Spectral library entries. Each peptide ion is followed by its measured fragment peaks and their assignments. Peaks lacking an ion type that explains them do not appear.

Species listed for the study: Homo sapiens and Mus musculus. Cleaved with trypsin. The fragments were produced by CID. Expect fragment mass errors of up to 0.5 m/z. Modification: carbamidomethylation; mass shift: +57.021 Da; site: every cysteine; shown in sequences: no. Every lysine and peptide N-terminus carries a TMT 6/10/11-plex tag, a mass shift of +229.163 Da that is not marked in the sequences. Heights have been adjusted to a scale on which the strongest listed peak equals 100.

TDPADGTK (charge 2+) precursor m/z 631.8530
[331.10, 4] b1
[376.20, 5] y1
[428.21, 2] b2-18
[446.04, 100] b2
[447.08, 15] b2 isotope
[477.13, 2] y2
[534.19, 73] y3
[535.18, 12] y3 isotope
[613.85, 18] b4
[622.84, 23] p-18^2
[649.29, 3] y4
[650.37, 1] y4 isotope
[729.41, 71] b5
[799.30, 3] y6-18
[817.31, 87] y6
[887.20, 2] b7
[932.24, 4] y7
[933.41, 3] y7 isotope
Conf.: high

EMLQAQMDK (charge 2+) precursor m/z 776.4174
[359.11, 41] b1
[376.11, 99] y1
[377.18, 13] y1 isotope
[490.05, 31] b2
[491.26, 33] y2
[603.24, 38] b3
[622.08, 18] y3
[731.29, 51] b4
[732.19, 23] b4 isotope
[750.27, 22] y4
[751.20, 10] y4 isotope
[767.62, 52] p-18^2
[802.30, 29] b5
[821.16, 54] y5
[822.02, 20] y5 isotope
[930.36, 18] b6
[949.34, 25] y6
[950.28, 9] y6 isotope
[1061.35, 17] b7
[1062.37, 33] y7
[1063.26, 13] y7 isotope
[1176.37, 100] b8
[1177.31, 47] b8 isotope
[1193.36, 19] y8
[1194.31, 18] y8 isotope
Conf.: high

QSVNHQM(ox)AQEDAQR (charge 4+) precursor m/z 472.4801
[303.09, 23] y2
[358.10, 14] b1
[373.83, 48] y6^2 or y3
[489.19, 69] y4
[571.35, 62] b8^2
[618.14, 100] y5
[619.00, 12] y5 isotope
[635.26, 54] b9^2
[699.75, 11] b10^2
Conf.: high

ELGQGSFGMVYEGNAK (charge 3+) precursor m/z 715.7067
[376.13, 36] y1
[377.25, 6] y1 isotope
[447.33, 25] y2
[455.66, 12] y6^2
[472.23, 4] b2
[503.26, 10] b8^2
[561.07, 15] y3
[568.81, 22] b9^2
[601.11, 12] y4-17
[618.42, 97] b10^2 or y4
[700.21, 30] b11^2
[747.39, 13] y5
[748.41, 3] y5 isotope
[764.40, 33] b12^2
[792.79, 15] b13^2
[885.54, 100] b15^2
[910.38, 26] y6
[948.39, 5] b7
[1136.33, 11] b9
[1137.24, 5] b9 isotope
[1235.43, 14] b10
[1236.35, 10] b10 isotope
Conf.: high

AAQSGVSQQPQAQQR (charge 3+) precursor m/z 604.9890
[216.22, 8] y3^2
[344.03, 15] a2
[364.20, 48] y6^2
[372.11, 24] b2
[415.58, 10] b7^2
[428.16, 8] y7^2
[431.05, 13] y3
[472.07, 4] a3
[479.75, 8] b8^2
[492.26, 7] y8^2
[500.22, 4] b3
[502.11, 11] y4
[535.55, 26] y9^2
[543.92, 100] b9^2
[586.92, 32] b4
[592.14, 6] b10^2
[598.91, 8] p-18^3
[644.14, 11] b5
[656.21, 6] b11^2
[691.78, 21] b12^2
[727.31, 100] y6
[728.46, 19] y6 isotope
[743.36, 47] b6
[744.35, 16] b6 isotope
[755.89, 13] b13^2
[819.97, 16] b14^2
[830.36, 11] b7
[831.36, 5] b7 isotope
[855.25, 13] y7
[856.14, 6] y7 isotope
[958.29, 5] b8
[1086.28, 21] b9
[1087.34, 12] b9 isotope
Conf.: high

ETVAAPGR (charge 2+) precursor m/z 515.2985
[158.04, 3] y1-17
[175.08, 12] y1
[312.09, 37] y3-17
[329.12, 15] y3
[331.11, 15] a1
[359.11, 28] b1
[360.09, 3] b1 isotope
[383.05, 4] y4-17
[400.11, 10] y4
[432.17, 3] a2
[460.12, 15] b2
[471.10, 19] y5
[472.19, 3] y5 isotope
[506.32, 36] p-18^2
[531.26, 4] a3
[559.19, 18] b3
[560.28, 3] b3 isotope
[570.26, 16] y6
[630.27, 47] b4
[631.42, 6] b4 isotope
[671.31, 47] y7
[672.41, 9] y7 isotope
[701.31, 100] b5
[702.46, 17] b5 isotope
Conf.: high